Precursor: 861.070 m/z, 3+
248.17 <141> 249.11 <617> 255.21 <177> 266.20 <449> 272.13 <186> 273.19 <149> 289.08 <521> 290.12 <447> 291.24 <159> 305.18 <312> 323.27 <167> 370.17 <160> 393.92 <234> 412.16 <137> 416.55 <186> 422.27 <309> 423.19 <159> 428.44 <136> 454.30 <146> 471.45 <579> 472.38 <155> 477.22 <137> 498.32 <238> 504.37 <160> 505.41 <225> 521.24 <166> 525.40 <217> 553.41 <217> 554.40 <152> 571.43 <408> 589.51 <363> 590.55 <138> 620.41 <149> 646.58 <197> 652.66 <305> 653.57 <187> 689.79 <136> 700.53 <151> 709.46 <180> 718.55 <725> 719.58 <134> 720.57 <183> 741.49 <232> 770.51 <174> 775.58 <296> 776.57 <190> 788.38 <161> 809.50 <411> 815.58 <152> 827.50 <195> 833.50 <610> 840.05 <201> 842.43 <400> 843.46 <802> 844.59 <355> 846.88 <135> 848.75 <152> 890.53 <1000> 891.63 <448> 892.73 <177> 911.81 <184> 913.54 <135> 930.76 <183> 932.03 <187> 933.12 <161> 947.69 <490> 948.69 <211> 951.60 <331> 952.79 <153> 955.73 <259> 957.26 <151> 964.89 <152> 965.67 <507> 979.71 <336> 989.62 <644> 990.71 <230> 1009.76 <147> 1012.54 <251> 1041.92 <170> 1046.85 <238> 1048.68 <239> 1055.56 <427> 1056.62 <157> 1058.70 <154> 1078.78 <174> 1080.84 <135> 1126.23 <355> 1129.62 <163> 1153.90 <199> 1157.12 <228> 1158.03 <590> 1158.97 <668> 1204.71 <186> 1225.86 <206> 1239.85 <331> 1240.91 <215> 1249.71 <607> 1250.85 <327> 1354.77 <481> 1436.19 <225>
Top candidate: HQGVMVGM(+15.99)GQK(+58.01)DSYVGDEAQSKR (prob. 70%) or something else (prob. 30%)
Neutral mass: 2580.188 Da
Fragment matches: b2-H2O (248.17) | b2 (266.20) | b3 (323.27) | b4 (422.27) | a5 (525.40) | b5 (553.41) | y5 (589.51) | y5 iso1 (590.55) | y11(2+) (620.41) | b7 (709.46) | y6 (718.55) | y6 iso1 (719.58) | y22(3+) or y7-H2O (815.58) | y7 (833.50) | y8 (890.53) | y8 iso1 (891.63) | b9 (913.54) | y17(2+) (965.67) | y9 (989.62) | y9 iso1 (990.71) | y19(2+) (1080.84) | y21(2+) (1158.97) | y11 (1239.85) | y11 iso1 (1240.91) | y12 (1354.77)

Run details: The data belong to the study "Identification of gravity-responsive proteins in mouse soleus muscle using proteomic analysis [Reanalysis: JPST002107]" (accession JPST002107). Organism: Mus musculus. Proteomic study of mouse soleus muscle under altered gravity (spaceflight, hypergravity and hindlimb unloading) to find gravity-responsive proteins linked to muscle and bone loss. Muscles from male C57BL/6J mice were analysed against matched controls, and soluble and insoluble protein fractions appear to have been measured separately. The digesting enzyme was trypsin. Acquisition details: instrument LTQ Orbitrap Elite, fragmentation CID. Fragments were measured at unit resolution, so match them within 0.5 m/z.